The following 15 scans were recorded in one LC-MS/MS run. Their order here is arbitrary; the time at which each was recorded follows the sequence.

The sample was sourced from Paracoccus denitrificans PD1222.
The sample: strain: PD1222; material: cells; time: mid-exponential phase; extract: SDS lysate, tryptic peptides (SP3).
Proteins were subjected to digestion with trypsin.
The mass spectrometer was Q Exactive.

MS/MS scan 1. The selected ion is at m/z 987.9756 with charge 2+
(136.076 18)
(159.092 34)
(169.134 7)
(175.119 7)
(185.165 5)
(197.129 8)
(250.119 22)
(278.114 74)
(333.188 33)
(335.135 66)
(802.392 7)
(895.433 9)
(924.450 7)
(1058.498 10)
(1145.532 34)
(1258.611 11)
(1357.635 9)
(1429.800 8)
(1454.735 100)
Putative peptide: NYGWPVISYGLNYDGTR [99%]
Explained peaks:
* 1454.735 = y13
* 278.114 = b2
* 335.135 = b3
* 1145.532 = y10
* 159.092 = imm W
* 333.188 = y3
* 250.119 = a2
* 136.076 = imm Y
* 1258.611 = y11
* 1058.498 = y9
* 895.433 = y8
* 197.129 = internal PV
* 175.119 = y1
* 169.134 = internal PV-28
tR = 99.9 min

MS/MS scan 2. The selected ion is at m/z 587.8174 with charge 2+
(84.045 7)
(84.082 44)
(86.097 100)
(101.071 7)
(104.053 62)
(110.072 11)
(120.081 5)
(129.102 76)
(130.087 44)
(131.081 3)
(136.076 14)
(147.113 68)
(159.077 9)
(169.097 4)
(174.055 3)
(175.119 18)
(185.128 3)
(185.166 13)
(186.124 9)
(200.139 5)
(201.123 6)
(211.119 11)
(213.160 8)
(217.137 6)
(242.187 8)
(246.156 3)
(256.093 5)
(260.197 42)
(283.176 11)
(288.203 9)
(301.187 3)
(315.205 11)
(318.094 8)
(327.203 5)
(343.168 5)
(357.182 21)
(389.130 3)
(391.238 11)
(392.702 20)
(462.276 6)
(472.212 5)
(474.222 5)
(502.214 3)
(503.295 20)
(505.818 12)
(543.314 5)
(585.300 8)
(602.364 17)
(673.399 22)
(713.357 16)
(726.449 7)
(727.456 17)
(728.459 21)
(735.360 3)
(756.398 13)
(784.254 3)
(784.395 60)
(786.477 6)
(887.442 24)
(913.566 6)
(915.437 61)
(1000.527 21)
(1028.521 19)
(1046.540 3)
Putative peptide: ARDELQAMLK [99%]
Explained peaks:
* 86.097 = imm L/I
* 129.102 = y1-18
* 147.113 = y1
* 104.053 = imm M
* 915.437 = b8
* 784.395 = b7
* 84.082 = imm K-17
* 130.087 = y1-17
* 260.197 = y2
* 887.442 = a8
* 357.182 = b6^2+
* 1000.527 = a9
* 392.702 = b7^2+
* 1028.521 = b9
* 713.357 = b6
* 756.398 = a7
* 211.119 = b2-17
* 391.238 = y3
* 242.187 = y2-18
* 585.300 = b5
* 101.071 = imm Q
* 84.045 = imm E-18
* 462.276 = y4
* 472.212 = b4
tR = 43.1 min

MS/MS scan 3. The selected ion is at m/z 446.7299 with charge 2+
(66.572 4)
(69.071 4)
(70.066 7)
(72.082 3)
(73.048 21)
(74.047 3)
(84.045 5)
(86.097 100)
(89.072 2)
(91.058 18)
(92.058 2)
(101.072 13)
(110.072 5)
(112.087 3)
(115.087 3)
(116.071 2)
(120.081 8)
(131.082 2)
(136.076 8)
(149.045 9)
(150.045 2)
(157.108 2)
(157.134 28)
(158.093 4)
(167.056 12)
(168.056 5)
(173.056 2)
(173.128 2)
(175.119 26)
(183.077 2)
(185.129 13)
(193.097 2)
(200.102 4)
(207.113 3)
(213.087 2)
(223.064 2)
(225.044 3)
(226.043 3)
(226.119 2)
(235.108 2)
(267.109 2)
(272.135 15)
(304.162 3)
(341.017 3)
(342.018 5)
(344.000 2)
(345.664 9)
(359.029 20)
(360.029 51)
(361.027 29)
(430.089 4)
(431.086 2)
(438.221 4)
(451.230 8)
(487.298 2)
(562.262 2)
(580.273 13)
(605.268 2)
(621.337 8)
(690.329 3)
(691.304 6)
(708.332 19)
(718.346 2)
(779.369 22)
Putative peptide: IAQEFER [99%]
Explained peaks:
* 86.097 = imm L/I
* 157.134 = a2
* 175.119 = y1
* 779.369 = y6
* 708.332 = y5
* 101.072 = imm Q
* 185.129 = b2
* 580.273 = y4
* 345.664 = y5-18^2+
* 451.230 = y3
* 120.081 = imm F
* 691.304 = y5-17
* 84.045 = imm E-18
* 200.102 = internal AQ
* 158.093 = y1-17
* 438.221 = parent-17^2+
* 304.162 = y2
* 112.087 = imm R-17
* 718.346 = b6
* 157.108 = y1-18
* 562.262 = y4-18
tR = 20.9 min

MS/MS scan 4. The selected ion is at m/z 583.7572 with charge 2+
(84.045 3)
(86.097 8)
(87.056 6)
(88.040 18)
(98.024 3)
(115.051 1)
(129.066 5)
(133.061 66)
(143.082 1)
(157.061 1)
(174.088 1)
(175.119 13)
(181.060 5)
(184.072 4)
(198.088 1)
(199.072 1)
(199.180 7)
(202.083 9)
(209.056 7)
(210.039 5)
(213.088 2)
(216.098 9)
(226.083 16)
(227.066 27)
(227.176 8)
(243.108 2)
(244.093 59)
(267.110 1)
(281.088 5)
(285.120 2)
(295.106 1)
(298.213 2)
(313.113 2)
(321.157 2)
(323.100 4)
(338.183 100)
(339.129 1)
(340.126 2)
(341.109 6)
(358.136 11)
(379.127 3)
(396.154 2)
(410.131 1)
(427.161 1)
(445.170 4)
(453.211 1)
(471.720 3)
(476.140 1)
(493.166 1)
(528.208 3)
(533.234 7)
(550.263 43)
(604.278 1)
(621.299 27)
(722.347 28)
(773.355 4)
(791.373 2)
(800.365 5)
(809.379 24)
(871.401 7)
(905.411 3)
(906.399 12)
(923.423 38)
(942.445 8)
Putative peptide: DQNSTAPDYR [99%]
Explained peaks:
* 338.183 = y2
* 244.093 = b2
* 550.263 = y4
* 923.423 = y8
* 722.347 = y6
* 227.066 = b2-17
* 621.299 = y5
* 809.379 = y7
* 88.040 = a1
* 226.083 = b2-18
* 175.119 = y1
* 906.399 = y8-17
* 358.136 = b3
* 216.098 = a2
* 202.083 = internal NS
* 533.234 = y4-17
* 87.056 = imm N
* 341.109 = b3-17
* 445.170 = b4
* 184.072 = internal NS-18
* 84.045 = imm Q-17
* 528.208 = b5-18
* 905.411 = y8-18
* 791.373 = y7-18
* 243.108 = internal QN
* 321.157 = y2-17
* 340.126 = b3-18
* 213.088 = internal PD
* 174.088 = internal NS-28
* 427.161 = b4-18
* 453.211 = y3
* 604.278 = y5-17
tR = 13.5 min

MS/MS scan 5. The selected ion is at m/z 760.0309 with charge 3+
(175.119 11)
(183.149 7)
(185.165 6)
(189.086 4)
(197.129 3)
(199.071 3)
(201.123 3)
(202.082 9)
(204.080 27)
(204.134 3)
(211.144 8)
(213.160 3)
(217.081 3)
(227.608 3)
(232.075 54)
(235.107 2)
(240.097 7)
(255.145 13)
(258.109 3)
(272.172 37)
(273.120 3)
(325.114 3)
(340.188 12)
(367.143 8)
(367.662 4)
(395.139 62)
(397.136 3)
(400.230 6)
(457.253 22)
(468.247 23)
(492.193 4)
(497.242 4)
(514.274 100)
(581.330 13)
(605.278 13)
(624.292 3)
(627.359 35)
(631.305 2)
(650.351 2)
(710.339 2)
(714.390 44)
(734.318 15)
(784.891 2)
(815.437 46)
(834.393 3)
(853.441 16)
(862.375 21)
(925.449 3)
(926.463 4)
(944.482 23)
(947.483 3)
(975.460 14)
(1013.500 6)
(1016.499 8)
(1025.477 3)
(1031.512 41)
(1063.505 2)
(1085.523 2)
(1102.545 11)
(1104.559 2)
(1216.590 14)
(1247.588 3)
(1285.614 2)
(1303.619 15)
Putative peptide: C(cam)AYPLEQISNASETSLGGQPR [99%]
Explained peaks:
* 514.274 = y5
* 395.139 = b3
* 232.075 = b2
* 815.437 = y8
* 714.390 = y7
* 1031.512 = y10
* 272.172 = y2
* 627.359 = y6
* 204.080 = a2
* 468.247 = internal PLEQ
* 944.482 = y9
* 457.253 = y4
* 862.375 = b7
* 734.318 = b6
* 1303.619 = y13
* 975.460 = b8
* 1216.590 = y12
* 581.330 = internal PLEQI
* 605.278 = b5
* 255.145 = y2-17
* 340.188 = internal PLE
* 175.119 = y1
* 1102.545 = y11
* 202.082 = internal SN
* 367.143 = a3
* 211.144 = internal PL
* 183.149 = internal PL-28
* 240.097 = internal EQ-18
* 400.230 = y3
* 1013.500 = y10-18
* 926.463 = y9-18
* 492.193 = b4
* 189.086 = internal TS
* 497.242 = y5-17
* 201.123 = internal IS
* 273.120 = internal SNA
* 258.109 = internal EQ
* 199.071 = internal SE-18
* 217.081 = internal SE
* 235.107 = internal AY
* 1285.614 = y13-18
* 1085.523 = y11-17
tR = 74.1 min

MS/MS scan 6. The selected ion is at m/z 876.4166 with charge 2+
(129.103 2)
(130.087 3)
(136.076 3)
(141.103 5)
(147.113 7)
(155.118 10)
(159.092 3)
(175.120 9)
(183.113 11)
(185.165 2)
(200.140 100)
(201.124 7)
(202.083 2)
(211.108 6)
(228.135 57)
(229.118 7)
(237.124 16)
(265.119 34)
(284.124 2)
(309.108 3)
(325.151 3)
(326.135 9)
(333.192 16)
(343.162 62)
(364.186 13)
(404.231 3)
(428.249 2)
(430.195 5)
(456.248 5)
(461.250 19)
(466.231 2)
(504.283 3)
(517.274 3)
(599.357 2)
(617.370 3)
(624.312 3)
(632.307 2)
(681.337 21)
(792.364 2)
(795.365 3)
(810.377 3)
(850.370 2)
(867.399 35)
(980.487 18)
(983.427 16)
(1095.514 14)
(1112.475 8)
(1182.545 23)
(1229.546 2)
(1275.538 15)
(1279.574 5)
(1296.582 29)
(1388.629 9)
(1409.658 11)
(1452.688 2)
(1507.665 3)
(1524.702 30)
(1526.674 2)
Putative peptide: NIDLNSDLGEGYGAWK [99%]
Explained peaks:
* 200.140 = a2
* 343.162 = b3
* 228.135 = b2
* 867.399 = y8
* 1524.702 = y14
* 1296.582 = y12
* 1182.545 = y11
* 681.337 = y6
* 461.250 = y4
* 980.487 = y9
* 333.192 = y2
* 1095.514 = y10
* 1409.658 = y13
* 326.135 = b3-17
* 229.118 = internal ID
* 147.113 = y1
* 201.124 = internal ID-28
* 211.108 = b2-17
* 1279.574 = y12-17
* 430.195 = internal DLNS
* 456.248 = b4
* 159.092 = imm W
* 810.377 = y7
* 1507.665 = y14-17
* 325.151 = b3-18
* 130.087 = y1-17
* 136.076 = imm Y
* 624.312 = y5
* 404.231 = y3
* 428.249 = a4
* 792.364 = y7-18
* 129.103 = y1-18
* 850.370 = y8-17
* 202.083 = internal NS
Further peaks fit a co-eluting peptide: TYVIYEGMYDINDR, 2+, precursor 876.40. Ions: y1 175.120, b2 265.119, b3 364.186, y4 517.274, y6 795.365, y8 983.427, y9 1112.475, y10 1275.538
tR = 79.4 min

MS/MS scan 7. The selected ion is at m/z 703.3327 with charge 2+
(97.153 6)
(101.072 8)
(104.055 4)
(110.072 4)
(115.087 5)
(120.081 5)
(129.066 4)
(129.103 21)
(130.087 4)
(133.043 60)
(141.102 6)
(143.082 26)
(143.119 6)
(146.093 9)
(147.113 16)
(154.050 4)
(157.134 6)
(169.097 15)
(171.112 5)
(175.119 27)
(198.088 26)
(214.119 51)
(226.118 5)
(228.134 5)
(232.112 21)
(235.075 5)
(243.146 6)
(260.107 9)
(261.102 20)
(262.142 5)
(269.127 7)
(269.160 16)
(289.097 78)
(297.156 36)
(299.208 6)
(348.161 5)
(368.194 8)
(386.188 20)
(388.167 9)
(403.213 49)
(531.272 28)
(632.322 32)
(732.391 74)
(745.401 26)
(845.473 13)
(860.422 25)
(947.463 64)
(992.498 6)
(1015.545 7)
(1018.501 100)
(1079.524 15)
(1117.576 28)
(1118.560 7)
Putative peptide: AGC(cam)VASDLTGAPMR [99%]
Explained peaks:
* 1018.501 = y10
* 289.097 = b3
* 947.463 = y9
* 133.043 = imm C(cam)
* 403.213 = y3
* 632.322 = y6
* 531.272 = y5
* 1117.576 = y11
* 175.119 = y1
* 745.401 = y7
* 860.422 = y8
* 232.112 = internal C(cam)V-28
* 261.102 = a3
* 386.188 = y3-17
* 169.097 = internal AP
* 260.107 = internal C(cam)V
* 388.167 = b4
* 101.072 = a2
* 141.102 = internal AP-28
* 143.119 = internal VA-28
* 171.112 = internal VA
* 226.118 = internal GAP
* 129.066 = b2
* 104.055 = imm M
tR = 44.8 min

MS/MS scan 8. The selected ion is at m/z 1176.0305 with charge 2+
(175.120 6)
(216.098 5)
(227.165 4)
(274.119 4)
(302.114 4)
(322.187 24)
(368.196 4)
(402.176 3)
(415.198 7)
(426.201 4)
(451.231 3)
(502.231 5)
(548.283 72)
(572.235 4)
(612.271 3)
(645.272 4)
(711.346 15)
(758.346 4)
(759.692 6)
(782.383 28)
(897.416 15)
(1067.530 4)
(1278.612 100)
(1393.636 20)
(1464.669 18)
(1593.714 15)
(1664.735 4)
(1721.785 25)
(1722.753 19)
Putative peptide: IDWSQGAEADPNGIDAYPEFR [99%]
Explained peaks:
* 1278.612 = y11
* 548.283 = y4
* 782.383 = y6
* 1721.785 = y16
* 322.187 = y2
* 1393.636 = y12
* 1464.669 = y13
* 711.346 = y5
* 1593.714 = y14
* 897.416 = y7
* 415.198 = b3
* 175.120 = y1
* 216.098 = internal SQ
* 502.231 = b4
* 1067.530 = y9
* 302.114 = internal DW
* 1664.735 = y15
* 274.119 = internal WS
* 758.346 = b7
* 612.271 = b5-18
* 451.231 = y3
* 402.176 = internal WSQ
tR = 83.8 min

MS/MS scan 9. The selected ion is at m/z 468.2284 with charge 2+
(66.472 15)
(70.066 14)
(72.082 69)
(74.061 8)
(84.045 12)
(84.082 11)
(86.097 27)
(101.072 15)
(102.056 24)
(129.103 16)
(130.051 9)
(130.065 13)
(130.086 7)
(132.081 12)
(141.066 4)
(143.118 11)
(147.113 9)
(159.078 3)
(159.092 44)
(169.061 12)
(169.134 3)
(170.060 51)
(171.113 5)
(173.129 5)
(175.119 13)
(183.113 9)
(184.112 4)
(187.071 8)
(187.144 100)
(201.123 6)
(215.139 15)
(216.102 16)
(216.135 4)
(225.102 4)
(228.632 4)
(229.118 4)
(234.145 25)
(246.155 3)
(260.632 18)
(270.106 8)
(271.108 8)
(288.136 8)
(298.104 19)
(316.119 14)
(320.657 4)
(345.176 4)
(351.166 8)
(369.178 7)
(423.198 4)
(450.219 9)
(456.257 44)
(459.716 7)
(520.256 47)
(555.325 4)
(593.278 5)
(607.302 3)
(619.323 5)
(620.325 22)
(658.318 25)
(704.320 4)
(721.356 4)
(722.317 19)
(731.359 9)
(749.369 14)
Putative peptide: WEVASESK [99%]
Explained peaks:
* 72.082 = imm V
* 159.092 = imm W
* 234.145 = y2
* 102.056 = imm E
* 620.325 = y6
* 129.103 = y1-18
* 749.369 = y7
* 84.045 = imm E-18
* 84.082 = imm K-17
* 450.219 = y4
* 147.113 = y1
* 731.359 = y7-18
* 288.136 = a2
* 130.086 = y1-17
* 459.716 = parent-17^2+
* 216.135 = y2-18
* 345.176 = y3-18
tR = 22.7 min

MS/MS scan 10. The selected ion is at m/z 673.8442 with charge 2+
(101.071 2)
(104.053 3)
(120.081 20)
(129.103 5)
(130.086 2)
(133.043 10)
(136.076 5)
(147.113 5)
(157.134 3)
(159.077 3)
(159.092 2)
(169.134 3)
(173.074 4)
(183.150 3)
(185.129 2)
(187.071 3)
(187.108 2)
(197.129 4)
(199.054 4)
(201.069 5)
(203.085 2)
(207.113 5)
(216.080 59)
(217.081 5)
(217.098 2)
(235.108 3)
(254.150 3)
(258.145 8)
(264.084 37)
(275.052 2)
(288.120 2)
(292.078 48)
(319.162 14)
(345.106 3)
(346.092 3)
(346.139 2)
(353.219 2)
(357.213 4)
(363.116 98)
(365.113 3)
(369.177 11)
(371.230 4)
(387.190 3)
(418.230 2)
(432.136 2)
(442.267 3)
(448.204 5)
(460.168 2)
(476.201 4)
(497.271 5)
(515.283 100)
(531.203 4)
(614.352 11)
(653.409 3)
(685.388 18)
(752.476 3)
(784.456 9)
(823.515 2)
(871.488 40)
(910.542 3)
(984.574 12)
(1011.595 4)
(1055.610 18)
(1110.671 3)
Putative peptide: C(cam)MAISVAVPVGDK [99%]
Explained peaks:
* 515.283 = y5
* 363.116 = b3
* 292.078 = b2
* 871.488 = y9
* 264.084 = a2
* 685.388 = y7
* 1055.610 = y11
* 319.162 = y3
* 984.574 = y10
* 614.352 = y6
* 369.177 = internal PVGD
* 133.043 = a1
* 784.456 = y8
* 258.145 = internal SVA
* 497.271 = y5-18
* 448.204 = a4
* 147.113 = y1
* 129.103 = y1-18
* 357.213 = internal SVAV
* 476.201 = b4
* 371.230 = internal AISV
* 197.129 = internal VP
* 157.134 = internal AI-28
* 345.106 = b3-18
* 254.150 = internal PVG
* 169.134 = internal VP-28
* 104.053 = imm M
* 130.086 = y1-17
* 418.230 = y4
* 187.108 = internal SV
* 353.219 = internal VPVG
* 185.129 = internal AI
* 203.085 = internal MA
tR = 67.7 min

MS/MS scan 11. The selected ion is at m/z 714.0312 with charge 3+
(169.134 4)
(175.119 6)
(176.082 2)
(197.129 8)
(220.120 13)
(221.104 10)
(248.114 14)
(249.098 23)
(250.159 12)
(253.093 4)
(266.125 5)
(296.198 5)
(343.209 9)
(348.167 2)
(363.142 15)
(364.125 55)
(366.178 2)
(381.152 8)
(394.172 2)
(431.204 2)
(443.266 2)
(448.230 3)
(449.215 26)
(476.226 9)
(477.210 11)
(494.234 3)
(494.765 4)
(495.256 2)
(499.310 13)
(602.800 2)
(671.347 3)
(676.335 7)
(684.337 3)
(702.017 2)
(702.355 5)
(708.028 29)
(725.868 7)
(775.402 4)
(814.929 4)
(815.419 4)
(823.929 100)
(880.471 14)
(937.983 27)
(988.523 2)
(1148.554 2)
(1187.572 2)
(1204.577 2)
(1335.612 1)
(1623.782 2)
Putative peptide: QHDIPVVFSESTVSDRPAR [99%]
Explained peaks:
* 823.929 = y15^2+
* 364.125 = b3-17
* 708.028 = parent-18^3+
* 937.983 = y17^2+
* 249.098 = b2-17
* 363.142 = b3-18
* 880.471 = y16^2+
* 248.114 = b2-18
* 499.310 = y4
* 250.159 = y4^2+
* 477.210 = b4-17
* 476.226 = b4-18
* 343.209 = y3
* 381.152 = b3
* 197.129 = internal PV
* 725.868 = y13^2+
* 676.335 = y12^2+
* 175.119 = y1
* 266.125 = b2
* 296.198 = internal PVV
* 815.419 = y15-17^2+
* 494.765 = y9^2+
* 169.134 = internal PV-28
* 775.402 = y14^2+
* 253.093 = internal HD
* 814.929 = y15-18^2+
* 671.347 = y18^3+
* 494.234 = b4
* 684.337 = y6-17
* 366.178 = internal HDI
* 602.800 = y11^2+
* 443.266 = internal PVVF
* 1187.572 = y11-17
* 988.523 = y9
tR = 52.4 min

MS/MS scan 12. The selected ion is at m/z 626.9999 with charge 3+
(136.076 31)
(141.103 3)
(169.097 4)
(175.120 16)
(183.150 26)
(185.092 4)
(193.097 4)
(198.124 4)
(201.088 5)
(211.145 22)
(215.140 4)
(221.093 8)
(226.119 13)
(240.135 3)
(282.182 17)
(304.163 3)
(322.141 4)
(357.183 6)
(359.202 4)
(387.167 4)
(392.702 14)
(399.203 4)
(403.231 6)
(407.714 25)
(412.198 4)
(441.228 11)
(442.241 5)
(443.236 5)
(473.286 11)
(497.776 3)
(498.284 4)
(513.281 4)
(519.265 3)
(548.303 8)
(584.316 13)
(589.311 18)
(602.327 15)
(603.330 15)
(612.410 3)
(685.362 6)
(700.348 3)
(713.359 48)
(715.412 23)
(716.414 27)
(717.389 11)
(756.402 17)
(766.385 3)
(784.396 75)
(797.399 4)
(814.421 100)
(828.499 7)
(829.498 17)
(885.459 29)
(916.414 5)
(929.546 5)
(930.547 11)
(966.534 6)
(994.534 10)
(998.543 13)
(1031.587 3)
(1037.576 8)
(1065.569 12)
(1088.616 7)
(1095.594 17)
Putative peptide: LRGDAAEAPLAPQWVER [99%]
Explained peaks:
* 814.421 = y6
* 784.396 = b8
* 713.359 = b7
* 885.459 = y7
* 183.150 = internal PL-28
* 407.714 = y6^2+
* 211.145 = internal PL
* 589.311 = y4
* 282.182 = internal APL
* 756.402 = a8
* 1095.594 = y9
* 175.120 = y1
* 392.702 = b8^2+
* 584.316 = b6
* 226.119 = internal PQ
* 998.543 = y8
* 1065.569 = b11
* 441.228 = b9^2+
* 994.534 = b10
* 548.303 = y9^2+
* 1037.576 = a11
* 685.362 = a7
* 966.534 = a10
* 357.183 = b7^2+
* 403.231 = y3
* 201.088 = internal AE
* 443.236 = y7^2+
* 442.241 = b4
* 412.198 = internal PQW
* 399.203 = y6-17^2+
* 513.281 = b5
* 169.097 = internal AP
* 198.124 = internal PQ-28
* 797.399 = y6-17
* 766.385 = b8-18
* 304.163 = y2
* 141.103 = internal AP-28
* 700.348 = y5-17
* 497.776 = b10^2+
tR = 61.8 min

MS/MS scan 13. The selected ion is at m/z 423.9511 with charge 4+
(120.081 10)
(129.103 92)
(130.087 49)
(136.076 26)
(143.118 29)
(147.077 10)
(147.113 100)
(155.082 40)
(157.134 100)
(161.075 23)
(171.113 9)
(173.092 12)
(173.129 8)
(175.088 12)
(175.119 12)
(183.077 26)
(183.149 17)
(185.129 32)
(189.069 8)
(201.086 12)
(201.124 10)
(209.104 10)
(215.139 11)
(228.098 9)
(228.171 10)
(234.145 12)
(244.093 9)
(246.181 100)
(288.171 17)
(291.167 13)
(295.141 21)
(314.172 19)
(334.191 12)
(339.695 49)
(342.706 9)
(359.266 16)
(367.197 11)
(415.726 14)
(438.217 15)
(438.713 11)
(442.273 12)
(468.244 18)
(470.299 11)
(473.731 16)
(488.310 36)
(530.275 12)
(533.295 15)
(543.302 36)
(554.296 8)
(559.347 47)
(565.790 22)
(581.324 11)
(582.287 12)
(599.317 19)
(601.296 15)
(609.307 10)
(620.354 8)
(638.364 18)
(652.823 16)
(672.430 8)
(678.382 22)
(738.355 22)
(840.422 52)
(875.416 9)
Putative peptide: EAGMSSALAHHYFGSK [99%]
Explained peaks:
* 147.113 = y1
* 129.103 = y1-18
* 130.087 = y1-17
* 183.077 = b2-18
* 136.076 = imm Y
* 738.355 = y6
* 565.790 = y10^2+
* 652.823 = y12^2+
* 473.731 = y8^2+
* 438.217 = y7^2+
* 601.296 = y5
* 291.167 = y3
* 201.086 = b2
* 530.275 = y9^2+
* 234.145 = y2
* 173.092 = a2
* 120.081 = imm F
* 609.307 = y11^2+
* 875.416 = y7
tR = 41.8 min

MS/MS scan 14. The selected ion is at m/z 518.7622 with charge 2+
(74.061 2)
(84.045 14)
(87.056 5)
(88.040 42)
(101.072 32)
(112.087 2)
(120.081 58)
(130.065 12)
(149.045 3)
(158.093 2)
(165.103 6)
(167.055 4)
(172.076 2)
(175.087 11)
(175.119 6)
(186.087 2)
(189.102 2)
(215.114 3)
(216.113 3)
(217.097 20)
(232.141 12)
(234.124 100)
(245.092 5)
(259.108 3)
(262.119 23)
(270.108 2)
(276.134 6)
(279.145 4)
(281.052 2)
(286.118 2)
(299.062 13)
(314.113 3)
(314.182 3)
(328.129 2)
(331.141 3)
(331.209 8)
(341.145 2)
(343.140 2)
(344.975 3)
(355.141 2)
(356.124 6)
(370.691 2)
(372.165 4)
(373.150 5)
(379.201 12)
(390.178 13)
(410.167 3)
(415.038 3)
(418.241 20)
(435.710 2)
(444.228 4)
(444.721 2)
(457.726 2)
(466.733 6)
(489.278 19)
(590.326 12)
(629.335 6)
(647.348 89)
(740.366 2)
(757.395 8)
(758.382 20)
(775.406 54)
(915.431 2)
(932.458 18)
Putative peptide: NFQGTASVGR [99%]
Explained peaks:
* 234.124 = a2
* 647.348 = y7
* 120.081 = imm F
* 775.406 = y8
* 101.072 = imm Q
* 262.119 = b2
* 418.241 = y4
* 758.382 = y8-17
* 489.278 = y5
* 84.045 = imm Q-17
* 390.178 = b3
* 232.141 = y2
* 590.326 = y6
* 379.201 = y8-18^2+
* 757.395 = y8-18
* 331.209 = y3
* 276.134 = internal FQ
* 175.119 = y1
* 629.335 = y7-18
* 245.092 = b2-17
* 373.150 = b3-17
* 87.056 = a1
* 372.165 = b3-18
* 314.182 = y3-17
* 215.114 = y2-17
* 158.093 = y1-17
* 186.087 = internal QG
* 112.087 = imm R-17
* 74.061 = imm T
tR = 19.4 min

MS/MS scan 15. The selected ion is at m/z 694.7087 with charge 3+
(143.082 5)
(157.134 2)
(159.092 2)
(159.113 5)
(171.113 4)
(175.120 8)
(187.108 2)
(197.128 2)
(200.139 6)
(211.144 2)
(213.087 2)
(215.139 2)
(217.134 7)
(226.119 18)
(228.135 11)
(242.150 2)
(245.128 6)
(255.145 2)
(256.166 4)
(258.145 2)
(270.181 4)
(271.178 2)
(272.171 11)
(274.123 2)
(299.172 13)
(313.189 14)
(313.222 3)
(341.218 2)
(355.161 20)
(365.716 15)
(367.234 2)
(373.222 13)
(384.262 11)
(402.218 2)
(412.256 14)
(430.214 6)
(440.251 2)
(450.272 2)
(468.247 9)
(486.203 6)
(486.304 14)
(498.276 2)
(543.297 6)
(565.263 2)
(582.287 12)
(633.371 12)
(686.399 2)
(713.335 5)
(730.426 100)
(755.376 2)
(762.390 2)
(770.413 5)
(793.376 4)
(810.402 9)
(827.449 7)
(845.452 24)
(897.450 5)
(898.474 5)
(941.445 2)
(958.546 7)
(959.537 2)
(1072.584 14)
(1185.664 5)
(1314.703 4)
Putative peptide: AAIGVMPQELNIDPFLTPR [99%]
Explained peaks:
* 730.426 = y6
* 845.452 = y7
* 355.161 = internal PQE
* 226.119 = internal PQ
* 365.716 = y6^2+
* 313.189 = b4
* 1072.584 = y9
* 486.304 = y4
* 412.256 = b5
* 373.222 = y3
* 633.371 = y5
* 582.287 = internal PQELN
* 228.135 = internal LN
* 384.262 = a5
* 272.171 = y2
* 468.247 = internal PQEL
* 175.120 = y1
* 217.134 = internal PF-28
* 827.449 = y7-18
* 958.546 = y8
* 486.203 = internal MPQE
* 245.128 = internal PF
* 200.139 = internal LN-28
* 543.297 = b6
* 897.450 = b9
* 770.413 = y13^2+
* 143.082 = b2
* 1185.664 = y10
* 1314.703 = y11
* 270.181 = internal IGV
* 171.113 = internal IG
* 256.166 = b3
* 242.150 = internal AIG
* 215.139 = internal LT
* 197.128 = internal LT-18
* 341.218 = internal LNI
* 255.145 = y2-17
* 213.087 = internal DP
tR = 119.3 min